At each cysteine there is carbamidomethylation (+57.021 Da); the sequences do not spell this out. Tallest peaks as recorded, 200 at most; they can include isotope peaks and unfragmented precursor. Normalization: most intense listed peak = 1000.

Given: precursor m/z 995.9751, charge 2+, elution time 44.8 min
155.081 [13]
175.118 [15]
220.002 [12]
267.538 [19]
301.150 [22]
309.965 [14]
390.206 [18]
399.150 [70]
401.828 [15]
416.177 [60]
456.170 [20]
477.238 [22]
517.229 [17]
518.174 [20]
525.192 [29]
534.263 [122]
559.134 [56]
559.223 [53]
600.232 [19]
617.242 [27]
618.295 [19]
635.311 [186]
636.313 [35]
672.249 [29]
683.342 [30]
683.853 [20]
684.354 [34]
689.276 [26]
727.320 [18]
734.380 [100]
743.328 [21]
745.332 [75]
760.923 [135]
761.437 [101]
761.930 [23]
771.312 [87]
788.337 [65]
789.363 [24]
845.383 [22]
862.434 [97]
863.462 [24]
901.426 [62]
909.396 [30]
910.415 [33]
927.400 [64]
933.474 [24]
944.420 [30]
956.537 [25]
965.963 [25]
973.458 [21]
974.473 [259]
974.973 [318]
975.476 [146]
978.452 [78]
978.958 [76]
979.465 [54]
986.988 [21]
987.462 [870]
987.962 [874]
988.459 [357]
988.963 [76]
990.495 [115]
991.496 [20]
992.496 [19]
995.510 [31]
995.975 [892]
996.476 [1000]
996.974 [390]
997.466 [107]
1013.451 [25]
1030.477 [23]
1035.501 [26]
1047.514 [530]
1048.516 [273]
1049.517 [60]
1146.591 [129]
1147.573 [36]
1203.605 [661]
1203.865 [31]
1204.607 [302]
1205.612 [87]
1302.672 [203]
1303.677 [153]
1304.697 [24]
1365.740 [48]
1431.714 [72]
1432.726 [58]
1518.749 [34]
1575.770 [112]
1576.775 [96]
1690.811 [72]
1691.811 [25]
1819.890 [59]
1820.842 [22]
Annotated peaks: 996.476 is precursor^2+ 13C, 995.975 is precursor^2+, 987.962 is precursor-NH3^2+ 13C, 987.462 is precursor-NH3^2+, 1203.605 is y13, 1047.514 is y11, 996.974 is precursor^2+ 13C2, 988.459 is precursor-NH3^2+ 13C2, 1204.607 is y13 13C, 1048.516 is y11 13C, 1302.672 is y14, 635.311 is y6, 1303.677 is y14 13C, 1146.591 is y12, 534.263 is y5, 990.495 is y10, 1575.770 is y17, 734.380 is y7, 862.434 is y8, 1576.775 is y17 13C, 771.312 is b7-NH3, 1205.612 is y13 13C2, 988.963 is precursor-NH3^2+ 13C3, 1431.714 is y15, 1690.811 is y18, 399.150 is b3-NH3, 788.337 is b7, 927.400 is b9-NH3, 901.426 is y19-H2O^2+, 416.177 is b3, 1049.517 is y11 13C2, 1432.726 is y15 13C, 636.313 is y6 13C, 1518.749 is y16, 910.415 is y19^2+, 944.420 is b9, 672.249 is b6-NH3, 689.276 is b6, 1691.811 is y18 13C, 933.474 is y9, 1030.477 is y11-NH3, 477.238 is y4, 301.150 is b2, 973.458 is y10-NH3, 456.170 is b4-NH3, 991.496 is y10 13C, 992.496 is y10 13C2, 390.206 is y3, 517.229 is y5-NH3, 175.118 is y1
Suggested sequence: [+43.0058]-KEDGSEVGVGGAQVTGSNTR (confident, 99%)
Calculated mass: 1989.9352 Da
Precursor mass error: +0.2 ppm
Matched intensity: 79%
Organism: Homo sapiens

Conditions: The origin of the sample is Homo sapiens. Sample conditions: strain: NB4; material: cells; medium: RPMI-1640; method: label-free nanoLC-MS/MS, Q Exactive, Top10 HCD. Cleavage enzyme: trypsin. These are HCD spectra.